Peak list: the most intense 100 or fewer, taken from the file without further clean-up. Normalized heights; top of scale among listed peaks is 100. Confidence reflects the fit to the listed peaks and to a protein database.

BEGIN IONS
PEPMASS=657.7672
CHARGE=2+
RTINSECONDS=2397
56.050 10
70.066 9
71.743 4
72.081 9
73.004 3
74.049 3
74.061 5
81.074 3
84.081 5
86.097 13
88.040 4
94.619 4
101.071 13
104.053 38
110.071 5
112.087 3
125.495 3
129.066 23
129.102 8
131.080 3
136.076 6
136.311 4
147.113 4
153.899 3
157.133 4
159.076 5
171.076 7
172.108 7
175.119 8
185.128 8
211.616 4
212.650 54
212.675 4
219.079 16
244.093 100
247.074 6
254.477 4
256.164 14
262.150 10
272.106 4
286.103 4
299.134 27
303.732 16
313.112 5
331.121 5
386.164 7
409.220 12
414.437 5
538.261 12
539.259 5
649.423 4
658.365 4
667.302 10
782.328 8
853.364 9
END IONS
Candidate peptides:
#1 AGDMSADEEFSR: 0.99
Modified residues: none; Theoretical neutral mass: 1313.5194 Da; Explained intensity: 49%; Backbone bonds with an ion: 9 of 11; Neutral mass: 1313.520 Da
Interpreted peaks: 88.04 (Imm-D), 101.07 (a2), 104.05 (Imm-M), 112.09 (Imm-R-NH3), 129.07 (b2), 131.08 (int. SA-CO), 159.08 (int. SA), 175.12 (y1), 219.08 (int. MS), 244.09 (b3), 247.07 (int. DM), 262.15 (y2), 409.22 (y3), 538.26 (y4), 667.30 (y5), 782.33 (y6), 853.36 (y7)

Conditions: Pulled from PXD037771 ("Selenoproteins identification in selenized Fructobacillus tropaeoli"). The sample comes from Fructobacillus tropaeoli. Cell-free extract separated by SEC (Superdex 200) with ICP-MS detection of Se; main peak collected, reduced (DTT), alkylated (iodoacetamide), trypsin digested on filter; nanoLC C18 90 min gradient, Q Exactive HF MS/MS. Sample conditions: strain: CRL 2034; material: cell-free extract; medium: MRSf; time: 24 h growth; extract: size-exclusion chromatography selenium peak fraction, trypsin digest. Enzyme used for proteolysis: trypsin. Fragment spectra were generated by HCD and measured on Q Exactive HF.